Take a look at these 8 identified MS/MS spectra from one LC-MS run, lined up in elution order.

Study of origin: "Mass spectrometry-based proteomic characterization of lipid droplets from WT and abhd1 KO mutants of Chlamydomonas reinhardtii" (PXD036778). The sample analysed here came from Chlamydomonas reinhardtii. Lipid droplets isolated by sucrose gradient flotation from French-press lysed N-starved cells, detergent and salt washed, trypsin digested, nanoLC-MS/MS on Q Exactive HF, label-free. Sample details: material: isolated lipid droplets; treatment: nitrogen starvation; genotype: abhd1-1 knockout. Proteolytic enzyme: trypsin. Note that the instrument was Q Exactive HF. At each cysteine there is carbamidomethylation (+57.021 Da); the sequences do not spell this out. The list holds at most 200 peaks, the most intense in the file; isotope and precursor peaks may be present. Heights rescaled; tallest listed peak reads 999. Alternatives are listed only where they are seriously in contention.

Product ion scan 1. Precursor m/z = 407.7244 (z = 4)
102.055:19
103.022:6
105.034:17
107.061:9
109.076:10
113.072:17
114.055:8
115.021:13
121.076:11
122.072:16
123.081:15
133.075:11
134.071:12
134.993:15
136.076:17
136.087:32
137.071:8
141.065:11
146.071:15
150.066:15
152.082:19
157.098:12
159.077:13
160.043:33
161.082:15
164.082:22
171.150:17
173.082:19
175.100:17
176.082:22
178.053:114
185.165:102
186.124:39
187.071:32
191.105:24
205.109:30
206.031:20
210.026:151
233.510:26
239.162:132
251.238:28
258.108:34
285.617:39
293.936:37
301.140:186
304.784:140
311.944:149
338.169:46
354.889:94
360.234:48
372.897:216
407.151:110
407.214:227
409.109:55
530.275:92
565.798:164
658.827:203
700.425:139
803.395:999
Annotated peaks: 360.234 y3 | 803.395 y8 | 530.275 y11^2 | 565.798 y12^2 | 658.827 y14^2 | 185.165 a2 | 159.077 int GE-CO | 186.124 int GK | 187.071 int GE | 258.108 int GEA | 102.055 imm E
First choice: LVVGEAAGKGGEAEGRK (good)
Error: -0.3 ppm
Cleavages seen: 5 of 16
Protein: Glycoside hydrolase (CHLRE_03g171050v5, A0A2K3DX29)
Location: 484-500
Residues the ladder does not order: L1-V3, G4-E5, A7-K9, G10-E14, G15-K17

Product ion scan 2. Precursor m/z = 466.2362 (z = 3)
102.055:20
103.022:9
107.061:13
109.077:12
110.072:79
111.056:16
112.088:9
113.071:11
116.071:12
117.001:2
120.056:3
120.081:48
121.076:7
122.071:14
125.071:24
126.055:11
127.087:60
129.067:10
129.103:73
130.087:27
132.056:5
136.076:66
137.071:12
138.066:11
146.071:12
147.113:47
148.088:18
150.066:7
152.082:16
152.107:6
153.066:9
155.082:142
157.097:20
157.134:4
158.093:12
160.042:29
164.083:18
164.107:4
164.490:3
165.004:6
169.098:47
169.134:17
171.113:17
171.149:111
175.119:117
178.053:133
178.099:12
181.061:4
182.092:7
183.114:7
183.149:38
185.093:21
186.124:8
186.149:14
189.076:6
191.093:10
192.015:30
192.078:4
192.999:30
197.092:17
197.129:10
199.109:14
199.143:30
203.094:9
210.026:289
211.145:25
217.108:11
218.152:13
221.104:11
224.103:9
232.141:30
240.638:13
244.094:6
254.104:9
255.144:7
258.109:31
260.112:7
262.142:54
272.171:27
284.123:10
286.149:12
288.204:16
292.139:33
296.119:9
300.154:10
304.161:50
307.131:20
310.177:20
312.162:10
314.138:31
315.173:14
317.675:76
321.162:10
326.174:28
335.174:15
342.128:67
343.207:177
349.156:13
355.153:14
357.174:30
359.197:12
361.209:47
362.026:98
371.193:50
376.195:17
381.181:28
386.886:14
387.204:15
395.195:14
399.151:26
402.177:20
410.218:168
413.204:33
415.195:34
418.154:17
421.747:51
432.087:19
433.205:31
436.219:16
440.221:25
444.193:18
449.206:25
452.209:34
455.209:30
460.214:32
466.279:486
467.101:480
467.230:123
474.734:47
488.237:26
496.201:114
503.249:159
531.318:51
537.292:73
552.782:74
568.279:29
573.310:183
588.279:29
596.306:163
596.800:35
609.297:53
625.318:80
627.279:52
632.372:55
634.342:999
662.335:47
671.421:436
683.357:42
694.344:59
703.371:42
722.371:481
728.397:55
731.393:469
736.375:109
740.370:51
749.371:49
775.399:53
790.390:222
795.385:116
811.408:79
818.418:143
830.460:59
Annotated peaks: 175.119 y1 | 343.207 y3 | 240.638 y4^2 | 537.292 y5 | 634.342 y6 | 317.675 y6^2 | 749.371 y7 | 488.237 y9^2 | 155.082 b2 | 158.093 y1-NH3 | 137.071 b2-H2O | 127.087 a2 | 284.123 int GPE | 292.139 int PGH | 342.128 int PED | 399.151 int GPED | 496.201 int PGPED | 102.055 imm E | 110.072 imm H | 112.088 imm R-NH3
First choice: GPLPGPEDPGHPAR (firm)
Error: -2.0 ppm
Cleavages seen: 8 of 13
Protein: Putative sphingomylinase (SM, Q0ZAI8)
Location: 384-397
Residues the ladder does not order: G1-P2, L3-G5, P6-E7, P12-A13

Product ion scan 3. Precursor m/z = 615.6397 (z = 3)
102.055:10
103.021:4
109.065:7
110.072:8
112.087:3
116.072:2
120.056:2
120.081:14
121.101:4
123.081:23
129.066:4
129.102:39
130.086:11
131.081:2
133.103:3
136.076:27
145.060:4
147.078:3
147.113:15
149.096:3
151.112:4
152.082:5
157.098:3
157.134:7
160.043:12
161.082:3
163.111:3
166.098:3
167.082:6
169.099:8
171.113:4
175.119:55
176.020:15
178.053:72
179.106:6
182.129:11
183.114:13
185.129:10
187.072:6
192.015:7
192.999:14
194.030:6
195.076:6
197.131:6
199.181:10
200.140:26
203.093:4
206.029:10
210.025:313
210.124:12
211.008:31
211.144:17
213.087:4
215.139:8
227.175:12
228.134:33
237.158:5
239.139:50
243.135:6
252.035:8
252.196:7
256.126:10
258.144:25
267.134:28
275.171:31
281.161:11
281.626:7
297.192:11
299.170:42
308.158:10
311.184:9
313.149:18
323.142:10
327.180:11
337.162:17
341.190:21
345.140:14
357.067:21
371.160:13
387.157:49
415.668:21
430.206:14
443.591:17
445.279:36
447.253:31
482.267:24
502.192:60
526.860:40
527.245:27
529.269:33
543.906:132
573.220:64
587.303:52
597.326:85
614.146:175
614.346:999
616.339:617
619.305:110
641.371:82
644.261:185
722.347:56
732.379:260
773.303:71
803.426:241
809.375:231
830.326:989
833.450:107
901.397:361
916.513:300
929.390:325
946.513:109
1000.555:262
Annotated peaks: 147.113 y1 | 275.171 y2 | 445.279 y4 | 732.379 y7 | 803.426 y8 | 916.513 y9 | 387.157 b3 | 502.192 b4 | 573.220 b5 | 644.261 b6 | 773.303 b7 | 830.326 b8 | 415.668 b8^2 | 929.390 b9 | 129.102 y1-H2O | 130.086 y1-NH3 | 258.144 y2-NH3 | 901.397 a9 | 129.066 int AG | 157.098 int GV | 157.134 int LA-CO | 171.113 int GI | 185.129 int LA | 187.072 int DA | 299.170 int GIQ | 345.140 int DTAG | 102.055 imm E | 112.087 imm R-NH3
First choice: RDDDAAEGVLADTAGIQK (firm)
Error: +3.3 ppm
Cleavages seen: 12 of 17
Protein: Uncharacterized protein (CHLRE_16g691327v5, A0A2K3CWA7)
Location: 61-78
Residues the ladder does not order: R1-D3, D12-A14, G15-I16

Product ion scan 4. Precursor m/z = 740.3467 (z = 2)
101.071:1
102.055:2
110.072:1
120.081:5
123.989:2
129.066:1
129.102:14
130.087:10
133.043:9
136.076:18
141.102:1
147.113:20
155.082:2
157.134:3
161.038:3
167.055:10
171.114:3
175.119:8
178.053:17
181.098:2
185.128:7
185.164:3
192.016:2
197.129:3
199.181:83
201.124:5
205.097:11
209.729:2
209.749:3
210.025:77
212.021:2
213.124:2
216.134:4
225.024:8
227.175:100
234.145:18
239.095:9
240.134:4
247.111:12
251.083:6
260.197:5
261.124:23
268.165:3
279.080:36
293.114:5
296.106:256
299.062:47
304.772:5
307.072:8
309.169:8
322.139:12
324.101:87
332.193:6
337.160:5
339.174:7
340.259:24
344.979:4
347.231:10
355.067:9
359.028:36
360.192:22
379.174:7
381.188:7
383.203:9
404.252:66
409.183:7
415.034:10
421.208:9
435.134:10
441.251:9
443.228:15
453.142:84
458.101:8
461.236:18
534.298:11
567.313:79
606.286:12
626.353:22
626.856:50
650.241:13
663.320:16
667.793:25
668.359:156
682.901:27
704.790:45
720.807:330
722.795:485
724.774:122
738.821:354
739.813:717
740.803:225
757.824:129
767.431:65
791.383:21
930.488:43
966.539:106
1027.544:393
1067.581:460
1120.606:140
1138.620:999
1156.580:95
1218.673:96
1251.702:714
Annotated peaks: 147.113 y1 | 234.145 y2 | 347.231 y3 | 404.252 y4 | 567.313 y5 | 668.359 y6 | 767.431 y7 | 930.488 y8 | 1027.544 y9 | 1156.580 y10 | 324.101 b2 | 453.142 b3 | 129.102 y1-H2O | 130.087 y1-NH3 | 216.134 y2-H2O | 435.134 b3-H2O | 133.043 a1 | 296.106 a2 | 322.139 int TYG | 360.192 int PYV | 421.208 int VTYG | 461.236 int PYVT | 102.055 imm E | 136.076 imm Y
First choice: CYEPYVTYGLSK (firm)
Error: +2.5 ppm
Cleavages seen: 10 of 11
Residues the ladder does not order: C1-Y2
Likely interfering peptide: ILIATTNRTFSIK, charge 2, m/z 739.44; its peaks: 227.175 b2 | 260.197 y2 | 340.259 b3 | 966.539 y8 | 1067.581 y9 | 1138.620 y10 | 1251.702 y11

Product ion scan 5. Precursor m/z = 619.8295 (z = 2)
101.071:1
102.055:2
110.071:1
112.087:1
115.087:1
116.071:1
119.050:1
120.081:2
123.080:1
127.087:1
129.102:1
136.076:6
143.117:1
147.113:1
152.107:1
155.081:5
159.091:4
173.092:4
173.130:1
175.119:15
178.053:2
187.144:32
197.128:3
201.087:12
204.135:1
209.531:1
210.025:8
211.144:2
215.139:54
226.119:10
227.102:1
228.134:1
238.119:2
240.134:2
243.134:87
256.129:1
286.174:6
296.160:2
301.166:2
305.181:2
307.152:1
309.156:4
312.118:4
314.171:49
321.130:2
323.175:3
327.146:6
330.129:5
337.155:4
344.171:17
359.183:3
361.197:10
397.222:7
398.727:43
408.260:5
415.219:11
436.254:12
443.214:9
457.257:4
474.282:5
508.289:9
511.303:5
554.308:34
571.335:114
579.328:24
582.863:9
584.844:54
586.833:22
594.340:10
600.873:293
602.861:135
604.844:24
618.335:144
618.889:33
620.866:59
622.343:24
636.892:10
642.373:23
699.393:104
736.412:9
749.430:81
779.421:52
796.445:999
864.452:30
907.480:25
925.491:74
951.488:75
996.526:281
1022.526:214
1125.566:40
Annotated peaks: 175.119 y1 | 361.197 y2 | 474.282 y3 | 571.335 y4 | 642.373 y5 | 699.393 y6 | 796.445 y7 | 398.727 y7^2 | 925.491 y8 | 996.526 y9 | 1125.566 y10 | 243.134 b2 | 314.171 b3 | 443.214 b4 | 344.171 y2-NH3 | 457.257 y3-NH3 | 554.308 y4-NH3 | 779.421 y7-NH3 | 907.480 y8-H2O | 296.160 b3-H2O | 215.139 a2 | 286.174 a3 | 415.219 a4 | 127.087 int PG-CO | 155.081 int PG | 173.092 int EA-CO | 201.087 int EA | 211.144 int PL | 226.119 int PGA | 227.102 int EP | 312.118 int EAE-H2O | 330.129 int EAE | 397.222 int PLW | 436.254 int PGAPL | 102.055 imm E | 112.087 imm R-NH3 | 159.091 imm W
First choice: LEAEPGAPLWR (firm)
Error: -0.9 ppm
Cleavages seen: 10 of 10
Protein: Phospholipid/glycerol acyltransferase domain-containing protein (CHLRE_10g460350v5, A0A2K3DBU6)
Location: 469-479
Residues the ladder does not order: none
Likely interfering peptide: TIASDGIAGLYR, charge 2, m/z 618.83; its peaks: 508.289 y4 | 579.328 y5 | 749.430 y7 | 864.452 y8 | 951.488 y9 | 1022.526 y10

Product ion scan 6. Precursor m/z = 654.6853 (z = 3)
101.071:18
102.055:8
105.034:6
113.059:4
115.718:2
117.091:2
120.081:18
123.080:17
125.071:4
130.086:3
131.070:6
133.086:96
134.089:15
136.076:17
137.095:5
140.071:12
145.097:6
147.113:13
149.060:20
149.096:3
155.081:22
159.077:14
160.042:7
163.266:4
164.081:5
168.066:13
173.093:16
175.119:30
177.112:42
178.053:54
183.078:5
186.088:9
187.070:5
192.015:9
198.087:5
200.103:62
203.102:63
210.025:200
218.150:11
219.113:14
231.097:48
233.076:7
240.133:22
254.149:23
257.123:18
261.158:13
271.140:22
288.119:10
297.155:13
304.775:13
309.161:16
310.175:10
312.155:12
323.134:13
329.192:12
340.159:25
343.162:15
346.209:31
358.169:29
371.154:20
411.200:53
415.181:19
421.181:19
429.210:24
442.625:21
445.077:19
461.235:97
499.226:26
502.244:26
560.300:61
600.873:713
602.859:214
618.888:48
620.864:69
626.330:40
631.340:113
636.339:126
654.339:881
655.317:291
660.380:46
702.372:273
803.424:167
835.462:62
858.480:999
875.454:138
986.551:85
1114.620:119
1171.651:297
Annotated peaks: 175.119 y1 | 660.380 y5 | 858.480 y7 | 1114.620 y9 | 1171.651 y10 | 231.097 b2 | 288.119 b3 | 502.244 b5 | 371.154 b4-H2O | 203.102 a2 | 257.123 int AGQ | 101.071 imm Q | 102.055 imm E | 120.081 imm F
First choice: TEGTIAFAGQKPTPQFLR (good)
Error: -1.5 ppm
Cleavages seen: 8 of 17
Protein: ABC transporter domain-containing protein (CHLRE_07g313250v5, A0A2K3DIH7)
Location: 96-113
Residues the ladder does not order: T1-E2, T4-I5, A6-A8, Q10-K11, P12-T13, P14-L17

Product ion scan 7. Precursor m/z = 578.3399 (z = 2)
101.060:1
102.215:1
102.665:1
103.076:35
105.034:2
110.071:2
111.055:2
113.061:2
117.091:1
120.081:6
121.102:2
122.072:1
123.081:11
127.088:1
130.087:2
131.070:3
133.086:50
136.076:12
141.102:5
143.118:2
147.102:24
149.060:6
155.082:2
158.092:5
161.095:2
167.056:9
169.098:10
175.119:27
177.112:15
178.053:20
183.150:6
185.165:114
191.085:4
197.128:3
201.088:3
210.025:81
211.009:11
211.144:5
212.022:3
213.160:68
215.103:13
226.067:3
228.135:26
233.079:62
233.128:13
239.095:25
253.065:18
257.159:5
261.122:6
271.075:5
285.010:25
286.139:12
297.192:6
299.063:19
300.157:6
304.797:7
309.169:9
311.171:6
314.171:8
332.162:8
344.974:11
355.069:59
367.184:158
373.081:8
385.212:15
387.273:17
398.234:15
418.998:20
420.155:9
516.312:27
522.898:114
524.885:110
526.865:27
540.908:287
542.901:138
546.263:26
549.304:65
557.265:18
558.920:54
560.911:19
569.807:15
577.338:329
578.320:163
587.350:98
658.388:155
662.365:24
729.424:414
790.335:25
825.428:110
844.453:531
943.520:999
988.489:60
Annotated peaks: 175.119 y1 | 387.273 y3 | 516.312 y4 | 587.350 y5 | 658.388 y6 | 729.424 y7 | 844.453 y8 | 943.520 y9 | 213.160 b2 | 158.092 y1-NH3 | 257.159 y2-NH3 | 185.165 a2 | 201.088 int AE | 215.103 int VD | 286.139 int VDA | 314.171 int VVD
First choice: LVVDAAAELVR (firm)
Error: -0.6 ppm
Cleavages seen: 8 of 10
Protein: Alpha-1,3/1,6-mannosyltransferase ALG2 (CHLRE_02g095147v5, A0A2K3E1V4)
Location: 24-34
Residues the ladder does not order: L1-V2, L9-V10

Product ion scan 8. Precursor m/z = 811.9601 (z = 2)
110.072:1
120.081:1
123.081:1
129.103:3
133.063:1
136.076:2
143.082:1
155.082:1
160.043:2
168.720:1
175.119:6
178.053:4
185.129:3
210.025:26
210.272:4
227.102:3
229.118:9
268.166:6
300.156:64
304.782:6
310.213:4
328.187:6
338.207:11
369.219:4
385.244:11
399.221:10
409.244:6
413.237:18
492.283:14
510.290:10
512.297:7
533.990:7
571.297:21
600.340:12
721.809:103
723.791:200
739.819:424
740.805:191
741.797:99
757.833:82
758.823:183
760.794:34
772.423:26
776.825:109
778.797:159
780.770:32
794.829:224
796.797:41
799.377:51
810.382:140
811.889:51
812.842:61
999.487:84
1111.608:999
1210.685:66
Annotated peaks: 175.119 y1 | 600.340 y6 | 772.423 y8 | 1111.608 y11 | 1210.685 y12 | 229.118 b2 | 300.156 b3 | 413.237 b4 | 512.297 b5 | 385.244 a4 | 268.166 int PAV | 310.213 int LVP | 399.221 int DALV
First choice: LDALVPELTAAPAVSR (good)
Error: +1.1 ppm
Cleavages seen: 7 of 15
Protein: ER membrane protein complex subunit 1 (CHLRE_01g042550v5, A0A2K3E7I4)
Location: 259-274
Residues the ladder does not order: L1-D2, P6-L8, T9-A10, A11-S15